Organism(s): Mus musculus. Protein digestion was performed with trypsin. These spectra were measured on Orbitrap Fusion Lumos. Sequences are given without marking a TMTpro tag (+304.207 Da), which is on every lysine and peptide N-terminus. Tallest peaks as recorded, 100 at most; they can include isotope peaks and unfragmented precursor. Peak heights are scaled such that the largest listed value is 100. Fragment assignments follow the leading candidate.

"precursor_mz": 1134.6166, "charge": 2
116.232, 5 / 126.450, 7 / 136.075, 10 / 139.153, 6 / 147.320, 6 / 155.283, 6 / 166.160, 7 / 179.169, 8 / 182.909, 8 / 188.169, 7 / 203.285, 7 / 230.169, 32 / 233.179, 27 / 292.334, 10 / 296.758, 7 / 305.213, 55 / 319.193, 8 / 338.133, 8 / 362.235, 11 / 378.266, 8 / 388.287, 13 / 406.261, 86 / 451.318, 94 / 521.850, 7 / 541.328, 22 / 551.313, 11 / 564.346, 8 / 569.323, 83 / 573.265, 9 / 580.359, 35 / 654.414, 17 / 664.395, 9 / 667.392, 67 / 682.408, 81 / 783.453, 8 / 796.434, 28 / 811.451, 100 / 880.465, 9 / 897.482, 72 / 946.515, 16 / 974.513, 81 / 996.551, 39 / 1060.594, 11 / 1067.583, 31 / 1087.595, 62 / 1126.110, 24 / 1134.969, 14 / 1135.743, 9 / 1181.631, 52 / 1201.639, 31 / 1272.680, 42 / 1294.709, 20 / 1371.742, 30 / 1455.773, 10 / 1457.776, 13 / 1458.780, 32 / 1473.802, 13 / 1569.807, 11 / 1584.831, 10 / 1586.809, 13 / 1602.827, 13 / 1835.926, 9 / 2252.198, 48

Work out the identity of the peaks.
y1 +K at 451.318, y2 +E at 580.359, y3 +S at 667.392, y4 +E at 796.434, y5 +T at 897.482, y6 +V at 996.551, y7 +A at 1067.583, y8 +N at 1181.631, y9 +L at 1294.709, y10 +Y at 1457.776, y11 +E at 1586.809, b1 +T at 406.261, b2 +Y at 569.323, b3 +I at 682.408, b4 +E at 811.451, b5 +Y at 974.513, b6 +L at 1087.595, b7 +N at 1201.639, b8 +A at 1272.680, b9 +V at 1371.742, b2-H2O at 551.313, b3-H2O at 664.395, b10-NH3 at 1455.773, a1 at 378.266, a2 at 541.328, a3 at 654.414, a4 at 783.453, a5 at 946.515, imm. Y at 136.075, intact tag at 305.213

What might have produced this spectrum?
TYIEYLNAVTESEK
Confidence: confident